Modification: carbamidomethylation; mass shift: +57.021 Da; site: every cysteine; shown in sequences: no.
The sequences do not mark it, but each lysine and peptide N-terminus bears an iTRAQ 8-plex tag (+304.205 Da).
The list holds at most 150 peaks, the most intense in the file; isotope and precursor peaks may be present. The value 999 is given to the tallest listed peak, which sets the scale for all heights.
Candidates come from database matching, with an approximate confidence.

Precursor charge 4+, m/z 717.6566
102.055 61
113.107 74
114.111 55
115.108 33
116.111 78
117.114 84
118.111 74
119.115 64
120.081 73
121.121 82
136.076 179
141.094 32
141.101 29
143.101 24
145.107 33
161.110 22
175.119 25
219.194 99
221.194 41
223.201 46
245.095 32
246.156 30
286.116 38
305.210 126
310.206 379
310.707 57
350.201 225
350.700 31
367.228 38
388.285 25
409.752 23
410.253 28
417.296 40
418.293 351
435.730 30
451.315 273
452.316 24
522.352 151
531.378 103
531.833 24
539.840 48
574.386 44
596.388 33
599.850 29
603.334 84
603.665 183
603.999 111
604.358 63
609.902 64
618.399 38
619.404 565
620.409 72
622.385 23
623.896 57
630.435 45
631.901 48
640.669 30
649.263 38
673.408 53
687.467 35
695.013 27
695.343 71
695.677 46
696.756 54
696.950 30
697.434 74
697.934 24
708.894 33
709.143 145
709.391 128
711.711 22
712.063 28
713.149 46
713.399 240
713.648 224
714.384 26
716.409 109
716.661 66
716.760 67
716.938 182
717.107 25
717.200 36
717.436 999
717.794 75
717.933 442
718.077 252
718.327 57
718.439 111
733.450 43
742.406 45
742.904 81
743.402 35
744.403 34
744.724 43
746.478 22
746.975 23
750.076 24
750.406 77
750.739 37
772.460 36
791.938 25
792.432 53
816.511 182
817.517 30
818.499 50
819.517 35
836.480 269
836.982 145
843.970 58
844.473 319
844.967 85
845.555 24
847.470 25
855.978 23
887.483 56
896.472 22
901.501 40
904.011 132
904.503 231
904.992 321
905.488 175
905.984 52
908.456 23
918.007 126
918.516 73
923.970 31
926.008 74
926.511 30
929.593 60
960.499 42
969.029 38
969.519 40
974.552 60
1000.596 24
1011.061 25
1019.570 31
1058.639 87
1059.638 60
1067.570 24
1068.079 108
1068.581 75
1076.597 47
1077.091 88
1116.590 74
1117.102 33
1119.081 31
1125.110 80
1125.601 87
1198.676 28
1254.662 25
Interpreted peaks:
113.107 → reporter ion
114.111 → reporter ion
115.108 → reporter ion
116.111 → reporter ion
117.114 → reporter ion
118.111 → reporter ion
119.115 → reporter ion
121.121 → reporter ion
136.076 → immonium Y
286.116 → GNN internal
305.210 → intact tag
310.206 → y3^2
310.707 → y3^2 13C
367.228 → y4^2
418.293 → b1
451.315 → y1
452.316 → y1 13C
522.352 → y2
539.840 → b4^2
596.388 → b5^2
619.404 → y3
620.409 → y3 13C
631.901 → b6^2
713.149 → precursor-18^4
713.399 → precursor-17^4
713.648 → precursor-17^4 13C
733.450 → y4
844.473 → b9^2
844.967 → b9^2 13C
887.483 → y6-17
904.503 → y6
926.008 → b10^2
926.511 → b10^2 13C
1011.061 → b12^2
1068.079 → b13^2
1068.581 → b13^2 13C
1116.590 → b14-17^2
1125.110 → b14^2
Likeliest peptide: IP(ox)DKLAFYDYIGNNPAK
Estimated probability: 60%

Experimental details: Material from Phaeodactylum tricornutum was analysed. Conditions of this sample: material: cells. Proteins were proteolysed with trypsin. The instrument in this experiment was LTQ Orbitrap Velos.